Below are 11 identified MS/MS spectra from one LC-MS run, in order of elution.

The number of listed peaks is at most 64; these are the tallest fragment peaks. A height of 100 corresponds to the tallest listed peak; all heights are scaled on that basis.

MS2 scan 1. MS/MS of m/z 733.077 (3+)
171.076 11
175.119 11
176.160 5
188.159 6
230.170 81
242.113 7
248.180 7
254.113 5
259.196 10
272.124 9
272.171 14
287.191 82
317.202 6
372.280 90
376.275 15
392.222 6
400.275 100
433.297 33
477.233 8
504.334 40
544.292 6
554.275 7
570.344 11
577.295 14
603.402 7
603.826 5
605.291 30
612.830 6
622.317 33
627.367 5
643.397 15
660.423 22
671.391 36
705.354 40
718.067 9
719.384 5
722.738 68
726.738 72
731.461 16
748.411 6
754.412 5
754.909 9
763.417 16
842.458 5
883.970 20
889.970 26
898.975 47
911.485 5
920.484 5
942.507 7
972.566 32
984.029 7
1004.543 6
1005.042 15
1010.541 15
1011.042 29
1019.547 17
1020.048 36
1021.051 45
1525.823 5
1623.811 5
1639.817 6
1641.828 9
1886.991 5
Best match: [TMT6plex]-GLPGTPGMSGRPGAAGVAGK[TMT6plex] as its M+1 isotope, 0.85; alternatively other, 0.15
Fragment assignments: 230.170 intact tag, 259.196 a1, 287.191 b1, 372.280 a2, 376.275 y1, 400.275 b2, 433.297 y2, 504.334 y3, 603.402 y4, 643.397 y5-NH3, 660.423 y5, 726.738 p-H2O 3+, 731.461 y6

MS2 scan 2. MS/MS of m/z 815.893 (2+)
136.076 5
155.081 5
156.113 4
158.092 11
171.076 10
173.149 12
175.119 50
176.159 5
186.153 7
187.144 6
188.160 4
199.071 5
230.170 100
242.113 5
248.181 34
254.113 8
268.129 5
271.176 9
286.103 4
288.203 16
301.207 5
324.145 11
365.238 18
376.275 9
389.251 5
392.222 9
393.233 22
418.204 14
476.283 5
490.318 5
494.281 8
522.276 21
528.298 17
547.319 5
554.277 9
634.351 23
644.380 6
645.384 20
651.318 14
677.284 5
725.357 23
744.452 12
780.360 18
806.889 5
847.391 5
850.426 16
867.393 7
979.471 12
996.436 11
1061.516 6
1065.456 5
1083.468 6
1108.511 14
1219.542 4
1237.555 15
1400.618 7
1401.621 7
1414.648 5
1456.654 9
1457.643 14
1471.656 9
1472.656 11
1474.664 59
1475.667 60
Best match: [TMT6plex]-YEEESESASTLR as its M+1 isotope, 0.99
Fragment assignments: 136.076 imm Y, 158.092 y1-NH3, 175.119 y1, 230.170 intact tag, 271.176 y2-NH3, 288.203 y2, 365.238 a1, 389.251 y3, 393.233 b1, 476.283 y4, 494.281 a2, 522.276 b2, 547.319 y5, 634.351 y6, 651.318 b3, 780.360 b4, 850.426 y8, 867.393 b5, 979.471 y9, 996.436 b6, 1065.456 b7-H2O, 1083.468 b7, 1108.511 y10, 1219.542 y11-H2O, 1237.555 y11

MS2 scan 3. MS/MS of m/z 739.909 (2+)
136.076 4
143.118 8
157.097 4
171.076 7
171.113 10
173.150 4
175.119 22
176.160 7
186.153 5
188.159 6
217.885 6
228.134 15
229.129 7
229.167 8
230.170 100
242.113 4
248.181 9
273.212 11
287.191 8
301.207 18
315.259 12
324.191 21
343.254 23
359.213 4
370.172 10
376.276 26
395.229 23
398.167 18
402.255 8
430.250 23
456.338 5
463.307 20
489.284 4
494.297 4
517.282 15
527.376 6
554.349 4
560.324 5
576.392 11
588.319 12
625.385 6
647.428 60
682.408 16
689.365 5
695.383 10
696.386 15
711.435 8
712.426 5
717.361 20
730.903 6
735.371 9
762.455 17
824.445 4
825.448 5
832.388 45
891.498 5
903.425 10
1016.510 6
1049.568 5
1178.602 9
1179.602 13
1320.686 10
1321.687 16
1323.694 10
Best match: [TMT6plex]-AESAEN[Deamidated]ALSK[TMT6plex], 0.99
Fragment assignments: 230.170 intact tag, 273.212 a1, 301.207 b1, 376.276 y1, 402.255 a2, 430.250 b2, 463.307 y2, 489.284 a3, 517.282 b3, 560.324 a4, 576.392 y3, 588.319 b4, 647.428 y4, 689.365 a5, 717.361 b5, 730.903 p-H2O 2+, 762.455 y5, 832.388 b6, 891.498 y6, 903.425 b7, 1016.510 b8, 1049.568 y8, 1178.602 y9, 1179.602 y9 M+1

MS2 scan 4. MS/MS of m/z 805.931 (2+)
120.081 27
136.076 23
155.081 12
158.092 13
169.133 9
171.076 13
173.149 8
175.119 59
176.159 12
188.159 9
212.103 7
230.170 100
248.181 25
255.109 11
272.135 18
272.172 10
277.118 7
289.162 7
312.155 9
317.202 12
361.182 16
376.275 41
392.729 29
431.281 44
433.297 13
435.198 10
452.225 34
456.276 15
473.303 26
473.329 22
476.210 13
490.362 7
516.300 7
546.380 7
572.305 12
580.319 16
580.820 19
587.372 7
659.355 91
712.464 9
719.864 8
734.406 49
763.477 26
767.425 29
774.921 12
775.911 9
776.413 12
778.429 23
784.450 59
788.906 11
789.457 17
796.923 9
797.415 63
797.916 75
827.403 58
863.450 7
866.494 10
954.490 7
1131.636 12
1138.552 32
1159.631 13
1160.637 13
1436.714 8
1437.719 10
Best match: [TMT6plex]-SRPVDVFEYNR, 0.99
Fragment assignments: 120.081 imm F, 136.076 imm Y, 158.092 y1-NH3, 175.119 y1, 230.170 intact tag, 272.135 y2-NH3, 277.118 int. FE, 289.162 y2, 312.155 int. PVD, 317.202 b1, 392.729 b5 2+, 435.198 y3-NH3, 452.225 y3, 456.276 b2-NH3, 473.303 b2, 580.319 b8 2+, 580.820 b8 2+ M+1, 767.425 b5-NH3, 784.450 b5, 796.923 p-H2O 2+, 797.415 p-NH3 2+, 797.916 p-NH3 2+ M+1, 827.403 y6, 866.494 b6-NH3, 1131.636 a8, 1138.552 y9, 1159.631 b8, 1160.637 b8 M+1

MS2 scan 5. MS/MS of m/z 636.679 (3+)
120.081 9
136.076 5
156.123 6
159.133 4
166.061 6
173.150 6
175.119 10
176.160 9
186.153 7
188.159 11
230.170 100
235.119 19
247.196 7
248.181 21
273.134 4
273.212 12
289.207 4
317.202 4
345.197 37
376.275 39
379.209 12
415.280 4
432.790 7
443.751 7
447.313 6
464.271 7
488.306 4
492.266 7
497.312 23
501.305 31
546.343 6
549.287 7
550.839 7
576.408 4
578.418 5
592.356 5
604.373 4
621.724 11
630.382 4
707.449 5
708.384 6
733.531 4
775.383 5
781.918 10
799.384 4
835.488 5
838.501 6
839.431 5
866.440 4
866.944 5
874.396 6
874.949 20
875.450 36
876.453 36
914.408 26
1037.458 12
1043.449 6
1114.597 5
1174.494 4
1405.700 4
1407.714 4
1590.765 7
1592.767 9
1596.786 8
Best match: [TMT6plex]-DFGSYDEMK[TMT6plex]K[TMT6plex] as its M+1 isotope, 0.99
Fragment assignments: 120.081 imm F, 136.076 imm Y, 230.170 intact tag, 317.202 a1, 345.197 b1, 376.275 y1, 432.790 y3 2+, 464.271 a2, 488.306 y4-H2O 2+, 492.266 b2, 497.312 y4 2+, 549.287 b3, 708.384 y8 2+, 733.531 y2, 781.918 y9 2+, 799.384 b5, 914.408 b6, 1043.449 b7, 1174.494 b8

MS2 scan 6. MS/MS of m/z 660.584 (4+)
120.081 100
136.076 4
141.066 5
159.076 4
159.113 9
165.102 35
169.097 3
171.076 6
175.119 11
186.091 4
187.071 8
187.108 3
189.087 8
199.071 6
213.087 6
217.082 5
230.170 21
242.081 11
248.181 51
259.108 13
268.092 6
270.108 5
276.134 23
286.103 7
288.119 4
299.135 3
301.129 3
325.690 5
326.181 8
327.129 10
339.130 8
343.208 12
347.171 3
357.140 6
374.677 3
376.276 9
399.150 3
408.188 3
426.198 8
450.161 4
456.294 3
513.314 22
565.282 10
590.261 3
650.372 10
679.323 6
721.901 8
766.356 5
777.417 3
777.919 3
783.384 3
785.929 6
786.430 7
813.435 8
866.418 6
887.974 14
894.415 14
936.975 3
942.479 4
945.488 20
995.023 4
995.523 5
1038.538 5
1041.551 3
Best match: [TMT6plex]-FQADTSVDGFQATVEYHGLPAR as its M+1 isotope, 0.90
Fragment assignments: 120.081 imm F, 136.076 imm Y, 175.119 y1, 230.170 intact tag, 270.108 int. ADT-H2O, 288.119 int. ADT, 325.690 y6 2+, 326.181 y3-NH3, 343.208 y3, 347.171 int. FQA, 456.294 y4, 513.314 y5, 650.372 y6, 813.435 y7, 942.479 y8, 1041.551 y9

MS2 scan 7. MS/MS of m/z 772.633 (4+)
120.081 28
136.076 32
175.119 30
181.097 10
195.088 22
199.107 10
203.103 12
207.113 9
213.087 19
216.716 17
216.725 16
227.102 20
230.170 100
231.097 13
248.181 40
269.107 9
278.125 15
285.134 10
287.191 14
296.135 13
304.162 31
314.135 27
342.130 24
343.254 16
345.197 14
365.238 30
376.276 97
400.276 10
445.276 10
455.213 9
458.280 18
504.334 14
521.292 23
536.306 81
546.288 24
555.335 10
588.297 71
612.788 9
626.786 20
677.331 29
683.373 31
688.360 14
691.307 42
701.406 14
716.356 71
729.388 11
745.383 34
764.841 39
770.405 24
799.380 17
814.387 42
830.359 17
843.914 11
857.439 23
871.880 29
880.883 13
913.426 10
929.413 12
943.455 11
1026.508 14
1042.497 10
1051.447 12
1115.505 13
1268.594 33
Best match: [TMT6plex]-YQYDNLVFHGHTIPELDHMLEER as its M+2 isotope, 0.99
Fragment assignments: 120.081 imm F, 136.076 imm Y, 175.119 y1, 230.170 intact tag, 278.125 int. GHT-H2O, 296.135 int. GHT, 304.162 y2, 365.238 a1, 455.213 int. PELD, 521.292 b2, 546.288 y4, 677.331 y5, 799.380 b4, 814.387 y6, 843.914 b12-H2O 2+, 913.426 b5, 929.413 y7, 1026.508 b6, 1042.497 y8, 1268.594 y10

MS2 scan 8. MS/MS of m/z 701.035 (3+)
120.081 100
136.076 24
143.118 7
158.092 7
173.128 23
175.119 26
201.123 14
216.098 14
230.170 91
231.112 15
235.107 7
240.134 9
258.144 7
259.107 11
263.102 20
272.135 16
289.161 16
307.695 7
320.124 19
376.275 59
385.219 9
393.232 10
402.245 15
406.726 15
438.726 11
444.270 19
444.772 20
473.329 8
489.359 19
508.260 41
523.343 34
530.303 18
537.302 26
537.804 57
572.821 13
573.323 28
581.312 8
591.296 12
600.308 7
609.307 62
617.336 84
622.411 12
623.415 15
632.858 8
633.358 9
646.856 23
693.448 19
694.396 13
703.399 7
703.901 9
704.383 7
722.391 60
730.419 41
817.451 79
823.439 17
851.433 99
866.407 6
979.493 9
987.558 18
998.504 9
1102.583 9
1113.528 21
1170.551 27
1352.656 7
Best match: [TMT6plex]-YDTLEFN[Deamidated]GLSISQLNR as its M+1 isotope, 0.90
Fragment assignments: 120.081 imm F, 136.076 imm Y, 158.092 y1-NH3, 173.128 int. LS-CO, 175.119 y1, 201.123 int. LS, 216.098 int. SQ, 230.170 intact tag, 235.107 int. FN[Deamidated]-CO, 240.134 int. GLS-H2O, 258.144 int. GLS, 263.102 int. FN[Deamidated], 272.135 y2-NH3, 289.161 y2, 320.124 int. FN[Deamidated]G, 385.219 y3-NH3, 393.232 b1, 402.245 y3, 508.260 b2, 530.303 y4, 581.312 a3, 591.296 b3-H2O, 600.308 y5-NH3, 609.307 b3, 617.336 y5, 694.396 a4, 704.383 b4-H2O, 722.391 b4, 730.419 y6, 817.451 y7, 823.439 a5, 851.433 b5, 987.558 y9, 998.504 b6, 1102.583 y10, 1113.528 b7, 1170.551 b8, 1352.656 b10-H2O

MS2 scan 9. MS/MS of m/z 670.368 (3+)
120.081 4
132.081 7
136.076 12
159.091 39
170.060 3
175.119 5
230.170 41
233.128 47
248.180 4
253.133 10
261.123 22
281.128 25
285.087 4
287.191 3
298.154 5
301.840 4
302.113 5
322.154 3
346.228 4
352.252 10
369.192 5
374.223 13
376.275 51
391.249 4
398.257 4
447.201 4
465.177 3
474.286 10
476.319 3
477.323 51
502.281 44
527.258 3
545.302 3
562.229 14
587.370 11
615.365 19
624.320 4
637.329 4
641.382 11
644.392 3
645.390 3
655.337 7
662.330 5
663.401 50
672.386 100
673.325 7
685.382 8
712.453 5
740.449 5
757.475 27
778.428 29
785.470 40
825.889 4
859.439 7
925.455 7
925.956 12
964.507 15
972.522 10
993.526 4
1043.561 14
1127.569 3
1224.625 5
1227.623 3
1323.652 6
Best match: [TMT6plex]-GSQIGIPYWDWTK[TMT6plex], 0.99
Fragment assignments: 136.076 imm Y, 159.091 imm W, 230.170 intact tag, 233.128 int. PY-CO, 261.123 int. PY, 287.191 b1, 302.113 int. WD, 346.228 a2, 374.223 b2, 376.275 y1, 447.201 int. PYW, 465.177 int. YWD, 474.286 a3, 477.323 y2, 502.281 b3, 562.229 int. PYWD, 587.370 a4, 615.365 b4, 644.392 a5, 645.390 y3-H2O, 663.401 y3, 672.386 b5, 757.475 a6, 778.428 y4, 785.470 b6, 964.507 y5, 1127.569 y6, 1224.625 y7

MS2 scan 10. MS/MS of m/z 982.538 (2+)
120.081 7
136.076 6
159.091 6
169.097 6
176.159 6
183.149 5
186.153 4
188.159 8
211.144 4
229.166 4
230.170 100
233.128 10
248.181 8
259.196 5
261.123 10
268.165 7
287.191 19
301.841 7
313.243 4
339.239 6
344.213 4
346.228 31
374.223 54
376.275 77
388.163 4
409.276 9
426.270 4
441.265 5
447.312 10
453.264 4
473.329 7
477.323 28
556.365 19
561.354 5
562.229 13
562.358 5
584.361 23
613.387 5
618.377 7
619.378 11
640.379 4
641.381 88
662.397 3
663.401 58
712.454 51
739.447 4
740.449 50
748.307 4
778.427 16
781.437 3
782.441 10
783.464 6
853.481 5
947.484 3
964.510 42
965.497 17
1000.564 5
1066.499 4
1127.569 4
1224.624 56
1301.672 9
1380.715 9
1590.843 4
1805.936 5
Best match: [TMT6plex]-GSPIGVPYWDWTK[TMT6plex], 0.99
Fragment assignments: 136.076 imm Y, 159.091 imm W, 183.149 int. PI-CO, 211.144 int. PI, 230.170 intact tag, 233.128 int. PY-CO, 259.196 a1, 261.123 int. PY, 268.165 int. PIG, 287.191 b1, 346.228 a2, 374.223 b2, 376.275 y1, 453.264 b3-H2O, 477.323 y2, 556.365 a4, 562.229 int. PYWD, 584.361 b4, 613.387 a5, 641.381 b5, 663.401 y3, 712.454 a6, 740.449 b6, 748.307 int. PYWDW, 778.427 y4, 947.484 y5-NH3, 964.510 y5, 1000.564 b8, 1127.569 y6, 1224.624 y7, 1301.672 b10, 1380.715 y9, 1590.843 y11

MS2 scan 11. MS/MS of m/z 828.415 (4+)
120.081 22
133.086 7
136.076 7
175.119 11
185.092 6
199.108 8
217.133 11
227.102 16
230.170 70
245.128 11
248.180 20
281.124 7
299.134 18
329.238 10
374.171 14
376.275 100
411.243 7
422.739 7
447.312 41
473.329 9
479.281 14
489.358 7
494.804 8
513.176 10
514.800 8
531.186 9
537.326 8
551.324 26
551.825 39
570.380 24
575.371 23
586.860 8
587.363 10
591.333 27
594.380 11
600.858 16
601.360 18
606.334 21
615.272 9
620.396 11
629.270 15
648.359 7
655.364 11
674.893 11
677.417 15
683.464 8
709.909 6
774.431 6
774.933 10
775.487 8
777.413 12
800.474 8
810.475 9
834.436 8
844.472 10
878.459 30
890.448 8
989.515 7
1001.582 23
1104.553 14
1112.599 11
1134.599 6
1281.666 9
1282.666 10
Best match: [TMT6plex]-VFDWTPEPFESDSLPSNMPESLQAK[TMT6plex] as its M+1 isotope, 0.85; alternatively other, 0.15
Fragment assignments: 120.081 imm F, 230.170 intact tag, 281.124 int. PSN-H2O, 299.134 int. PSN, 329.238 b1, 374.171 int. EPF, 376.275 y1, 447.312 y2, 575.371 y3, 591.333 b3, 775.487 y5, 777.413 b4, 878.459 b5, 1001.582 y7, 1104.553 b7

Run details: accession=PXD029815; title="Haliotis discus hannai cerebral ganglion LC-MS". organism=Haliotis discus hannai. Sample details: run type: fraction series; material: cerebral ganglion; time of day: 00:00 (group D) and 12:00 (group L) mixed in TMT set. Digestion enzyme: trypsin. Setup: LTQ FT, HCD.